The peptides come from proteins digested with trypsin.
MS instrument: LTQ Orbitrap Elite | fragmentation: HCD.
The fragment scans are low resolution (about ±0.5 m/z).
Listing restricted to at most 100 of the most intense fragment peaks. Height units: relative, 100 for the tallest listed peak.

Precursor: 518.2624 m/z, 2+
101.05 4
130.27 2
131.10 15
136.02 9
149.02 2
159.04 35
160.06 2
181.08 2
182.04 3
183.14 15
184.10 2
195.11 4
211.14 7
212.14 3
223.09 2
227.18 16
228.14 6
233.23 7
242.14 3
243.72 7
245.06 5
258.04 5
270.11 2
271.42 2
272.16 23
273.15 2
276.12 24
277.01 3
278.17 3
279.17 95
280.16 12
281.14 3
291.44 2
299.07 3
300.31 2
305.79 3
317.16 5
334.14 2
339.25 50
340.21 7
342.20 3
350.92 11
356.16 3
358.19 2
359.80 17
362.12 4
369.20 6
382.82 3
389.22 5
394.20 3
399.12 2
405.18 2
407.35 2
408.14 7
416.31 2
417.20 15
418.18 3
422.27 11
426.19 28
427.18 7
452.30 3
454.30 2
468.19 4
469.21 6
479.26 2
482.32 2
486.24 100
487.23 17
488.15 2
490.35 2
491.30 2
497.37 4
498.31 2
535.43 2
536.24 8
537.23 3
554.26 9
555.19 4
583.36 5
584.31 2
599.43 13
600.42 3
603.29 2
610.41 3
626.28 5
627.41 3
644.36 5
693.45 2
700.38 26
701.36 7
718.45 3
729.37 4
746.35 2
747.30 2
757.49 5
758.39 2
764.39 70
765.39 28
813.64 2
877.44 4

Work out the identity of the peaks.
* 182.04 = y1+ +Y
* 279.17 = y2+ +P
* 426.19 = y3+ +M[+15.9949]
* 554.26 = y4+ +Q
* 764.39 = y6+ +PI
* 877.44 = y7+ +I
* 159.04 = b2+ +SA
* 272.16 = b3+ +I
* 369.20 = b4+ +P
* 482.32 = b5+ +I
* 610.41 = b6+ +Q
* 757.49 = b7+ +M[+15.9949]
* 408.14 = y3-H2O+
* 536.24 = y4-H2O+
* 131.10 = a2+
* 729.37 = a7+
* 136.02 = imm Y
* 427.18 = y3+ isotope
* 555.19 = y4+ isotope
* 758.39 = b7+ isotope
* 765.39 = y6+ isotope

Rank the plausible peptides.
SAIPIQM[+15.9949]PY
Reliability: 99%
Close rivals: none